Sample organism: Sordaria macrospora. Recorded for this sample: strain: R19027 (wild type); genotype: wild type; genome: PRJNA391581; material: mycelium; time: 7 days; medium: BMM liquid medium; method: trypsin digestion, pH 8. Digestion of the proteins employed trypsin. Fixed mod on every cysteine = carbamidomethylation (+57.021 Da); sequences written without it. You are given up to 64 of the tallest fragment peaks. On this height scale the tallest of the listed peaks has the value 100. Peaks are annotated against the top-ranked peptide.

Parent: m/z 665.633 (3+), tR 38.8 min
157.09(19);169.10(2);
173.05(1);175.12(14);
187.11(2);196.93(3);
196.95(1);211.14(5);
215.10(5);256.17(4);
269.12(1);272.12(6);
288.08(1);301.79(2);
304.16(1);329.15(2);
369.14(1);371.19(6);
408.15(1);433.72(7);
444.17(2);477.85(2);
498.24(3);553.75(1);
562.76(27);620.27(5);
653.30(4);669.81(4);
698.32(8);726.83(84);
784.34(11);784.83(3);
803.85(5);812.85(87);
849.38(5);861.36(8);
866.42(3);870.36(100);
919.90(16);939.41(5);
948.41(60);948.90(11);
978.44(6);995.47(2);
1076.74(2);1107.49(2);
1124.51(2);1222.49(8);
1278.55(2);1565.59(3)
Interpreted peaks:
ion	m/z
y1	175.12
y2	304.16
y4	653.30
y6	866.42
y6++	433.72
y7	995.47
y7++	498.24
y8	1124.51
y8++	562.76
y9++	620.27
y10++	669.81
y11++	698.32
y12++	726.83
y13++	784.34
y14++	812.85
y15++	870.36
y16++	919.90
y17++	948.41
b3	256.17
b4	371.19
y7-NH3	978.44
y8-NH3	1107.49
y8-H2O++	553.75
y14-H2O++	803.85
y15-H2O++	861.36
y17-H2O++	939.41
internal-DG	173.05
internal-VD-CO	187.11
internal-VD	215.10
internal-GVD	272.12
internal-DGD	288.08
internal-GVDG	329.15
What it could be:
#1 VGVDGDGGVDEEGRYWER (confident, 99%)
Mods: none
Chemical formula: C84H123N25O32
Calculated mass: 1993.8766 Da
Explained intensity: 87%
Bond coverage: 15 of 17
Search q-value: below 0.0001
Order taken from the database: G13-R14, Y15-W16